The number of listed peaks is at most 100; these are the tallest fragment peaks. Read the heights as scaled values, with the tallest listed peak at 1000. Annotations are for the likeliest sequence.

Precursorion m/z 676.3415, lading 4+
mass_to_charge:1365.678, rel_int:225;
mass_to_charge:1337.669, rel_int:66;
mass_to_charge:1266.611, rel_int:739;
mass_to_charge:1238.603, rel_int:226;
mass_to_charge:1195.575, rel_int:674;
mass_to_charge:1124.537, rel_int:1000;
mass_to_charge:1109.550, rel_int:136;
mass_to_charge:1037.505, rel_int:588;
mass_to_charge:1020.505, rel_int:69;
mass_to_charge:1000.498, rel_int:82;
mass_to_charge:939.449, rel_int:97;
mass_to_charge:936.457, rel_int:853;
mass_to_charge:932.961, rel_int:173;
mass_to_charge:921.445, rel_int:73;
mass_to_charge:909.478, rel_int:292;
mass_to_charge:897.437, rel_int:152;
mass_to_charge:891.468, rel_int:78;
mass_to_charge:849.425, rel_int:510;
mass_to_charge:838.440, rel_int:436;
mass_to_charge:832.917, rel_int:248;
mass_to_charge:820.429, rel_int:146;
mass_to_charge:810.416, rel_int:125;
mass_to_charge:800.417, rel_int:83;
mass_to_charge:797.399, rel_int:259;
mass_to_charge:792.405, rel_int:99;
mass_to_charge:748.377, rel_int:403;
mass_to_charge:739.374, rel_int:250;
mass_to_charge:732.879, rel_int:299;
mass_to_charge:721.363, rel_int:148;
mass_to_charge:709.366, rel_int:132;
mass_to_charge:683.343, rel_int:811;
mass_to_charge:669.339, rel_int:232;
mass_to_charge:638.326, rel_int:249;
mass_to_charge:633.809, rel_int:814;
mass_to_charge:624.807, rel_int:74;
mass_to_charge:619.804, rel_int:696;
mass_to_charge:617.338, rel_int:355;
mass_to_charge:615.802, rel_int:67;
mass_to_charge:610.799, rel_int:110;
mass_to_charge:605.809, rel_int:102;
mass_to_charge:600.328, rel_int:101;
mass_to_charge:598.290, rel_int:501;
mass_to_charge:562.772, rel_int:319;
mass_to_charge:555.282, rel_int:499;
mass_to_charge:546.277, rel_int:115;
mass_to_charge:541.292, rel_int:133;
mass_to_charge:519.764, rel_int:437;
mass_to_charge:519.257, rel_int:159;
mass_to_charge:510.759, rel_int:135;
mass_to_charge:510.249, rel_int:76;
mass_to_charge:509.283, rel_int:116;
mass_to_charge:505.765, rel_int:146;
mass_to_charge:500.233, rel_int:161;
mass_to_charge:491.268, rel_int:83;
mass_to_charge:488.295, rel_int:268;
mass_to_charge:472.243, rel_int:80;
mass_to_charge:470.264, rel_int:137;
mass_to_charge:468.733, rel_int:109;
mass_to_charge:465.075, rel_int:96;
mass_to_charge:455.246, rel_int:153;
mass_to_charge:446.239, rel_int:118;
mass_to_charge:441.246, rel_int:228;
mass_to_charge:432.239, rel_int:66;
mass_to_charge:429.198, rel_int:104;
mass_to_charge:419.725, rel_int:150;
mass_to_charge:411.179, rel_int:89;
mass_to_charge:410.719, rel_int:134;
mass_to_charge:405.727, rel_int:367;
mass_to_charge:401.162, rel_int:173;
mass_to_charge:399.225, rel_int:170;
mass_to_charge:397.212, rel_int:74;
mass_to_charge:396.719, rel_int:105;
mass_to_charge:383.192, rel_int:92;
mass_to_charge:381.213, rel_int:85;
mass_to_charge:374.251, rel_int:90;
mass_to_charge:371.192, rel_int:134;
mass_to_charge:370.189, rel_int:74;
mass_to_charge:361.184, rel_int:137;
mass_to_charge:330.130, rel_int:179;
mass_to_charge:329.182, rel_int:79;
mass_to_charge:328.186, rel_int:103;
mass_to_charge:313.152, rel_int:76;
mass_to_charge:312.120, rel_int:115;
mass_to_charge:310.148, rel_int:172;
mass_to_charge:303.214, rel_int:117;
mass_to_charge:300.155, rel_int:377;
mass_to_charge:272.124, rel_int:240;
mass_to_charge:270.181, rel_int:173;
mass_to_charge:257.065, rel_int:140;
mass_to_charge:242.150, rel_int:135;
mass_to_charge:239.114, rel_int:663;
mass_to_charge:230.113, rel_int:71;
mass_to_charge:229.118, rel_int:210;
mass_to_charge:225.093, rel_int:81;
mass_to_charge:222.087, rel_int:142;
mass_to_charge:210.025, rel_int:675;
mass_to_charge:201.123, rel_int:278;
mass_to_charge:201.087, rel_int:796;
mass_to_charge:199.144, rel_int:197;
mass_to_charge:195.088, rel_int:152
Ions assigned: 303.214 -> y2 +KR; 374.251 -> y3 +A; 488.295 -> y4 +N; 617.338 -> y5 +E; 748.377 -> y6 +M; 849.425 -> y7 +T; 936.457 -> y8 +S; 468.733 -> y8++; 1037.505 -> y9 +T; 519.257 -> y9++; 1124.537 -> y10 +S; 562.772 -> y10++; 1195.575 -> y11 +A; 598.290 -> y11++; 1266.611 -> y12 +A; 633.809 -> y12++; 1365.678 -> y13 +V; 683.343 -> y13++; 732.879 -> y14++ +V; 797.399 -> y15++ +E; 832.917 -> y16++ +A; 897.437 -> y17++ +E; 932.961 -> y18++ +A; 239.114 -> b2 +TH; 310.148 -> b3 +A; 509.283 -> b5 +KA; 638.326 -> b6 +E; 739.374 -> b7 +T; 370.189 -> b7++; 838.440 -> b8 +V; 419.725 -> b8++; 909.478 -> b9 +A; 455.246 -> b9++; 519.764 -> b10++ +E; 1109.550 -> b11 +A; 555.282 -> b11++; 1238.603 -> b12 +E; 619.804 -> b12++; 1337.669 -> b13 +V; 669.339 -> b13++; 510.249 -> y9-H2O++; 624.807 -> y12-H2O++; 491.268 -> b5-H2O; 721.363 -> b7-H2O; 361.184 -> b7-H2O++; 820.429 -> b8-H2O; 410.719 -> b8-H2O++; 891.468 -> b9-H2O; 446.239 -> b9-H2O++; 1020.505 -> b10-H2O; 510.759 -> b10-H2O++; 546.277 -> b11-H2O++; 610.799 -> b12-H2O++; 199.144 -> internal VV; 201.087 -> internal AE; 201.123 -> internal TV; 229.118 -> internal EV; 230.113 -> internal AAS; 242.150 -> internal VAA; 270.181 -> internal VVA; 272.124 -> internal AEA; 300.155 -> internal VAE; 312.120 -> internal EAE-H2O; 328.186 -> internal EVV; 329.182 -> internal KAE; 330.130 -> internal EAE; 371.192 -> internal VAEA; 399.225 -> internal AEVV; 429.198 -> internal EAEV
Assignment: THAKAETVAEAEVVAASTSTMENAKR (0.99)
PTMs: none
Elemental formula: C111H188N34O42S
Monoisotopic mass: 2701.3341 Da
Precursor error: +1.0 ppm
Share of listed intensity explained: 82%
Bond coverage: 22 of 25
Order taken from the database: T1-H2, K4-A5, K25-R26

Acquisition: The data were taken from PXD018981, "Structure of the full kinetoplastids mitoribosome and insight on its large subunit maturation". Species listed for the study: Leishmania tarentolae and Trypanosoma cruzi cruzi. Proteins were subjected to digestion with trypsin. The instrument was Q Exactive, and the fragmentation method was HCD.